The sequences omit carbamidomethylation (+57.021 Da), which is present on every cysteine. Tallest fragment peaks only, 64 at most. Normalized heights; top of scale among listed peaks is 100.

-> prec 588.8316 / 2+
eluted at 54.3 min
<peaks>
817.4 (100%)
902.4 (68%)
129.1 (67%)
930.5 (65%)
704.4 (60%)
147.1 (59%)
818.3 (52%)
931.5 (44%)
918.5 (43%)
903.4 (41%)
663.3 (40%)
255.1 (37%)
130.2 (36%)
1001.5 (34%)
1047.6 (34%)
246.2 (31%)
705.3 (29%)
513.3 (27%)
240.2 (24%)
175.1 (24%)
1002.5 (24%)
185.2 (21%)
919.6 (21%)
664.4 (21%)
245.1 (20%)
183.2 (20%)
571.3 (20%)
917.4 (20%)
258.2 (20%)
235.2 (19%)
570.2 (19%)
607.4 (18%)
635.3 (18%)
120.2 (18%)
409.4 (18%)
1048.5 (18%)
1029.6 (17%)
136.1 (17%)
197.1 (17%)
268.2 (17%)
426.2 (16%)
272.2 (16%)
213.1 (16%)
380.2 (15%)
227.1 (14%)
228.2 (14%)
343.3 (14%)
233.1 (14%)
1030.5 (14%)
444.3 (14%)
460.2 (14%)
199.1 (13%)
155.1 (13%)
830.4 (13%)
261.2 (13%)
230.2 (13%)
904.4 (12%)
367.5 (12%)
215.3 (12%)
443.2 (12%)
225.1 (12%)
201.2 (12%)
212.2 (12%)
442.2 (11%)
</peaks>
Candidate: DRPFFPGLVK picked at isotope +1
Confidence in the match: 0.80
Next best: GAELFQATIVK (0.15)
The evidence is split between these peptides.
Interpreted peaks, taking the likeliest candidate: imm F (120.2) | y1-H2O (129.1) | y1 (147.1) | y2 (246.2) | b2-NH3 (255.1) | b2 (272.2) | y5 (513.3) | b5 (663.3) | b5 13C (664.4) | b7 (817.4) | b7 13C (818.3) | b8 (930.5) | b8 13C (931.5) | b9 (1029.6) | b9 13C (1030.5)

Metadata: Source organism: Homo sapiens. The sample: run type: fraction series; strain: HCCLM3; material: cultured cells; health: hepatocellular carcinoma; medium: DMEM with 10% fetal bovine serum; extract: whole-cell lysate tryptic peptides, high-pH reversed-phase fractionated; fraction: 6. enzyme=trypsin. The spectra come from Q Exactive HF, and fragmentation was by HCD. MS2 resolution: low (0.5 m/z tolerance).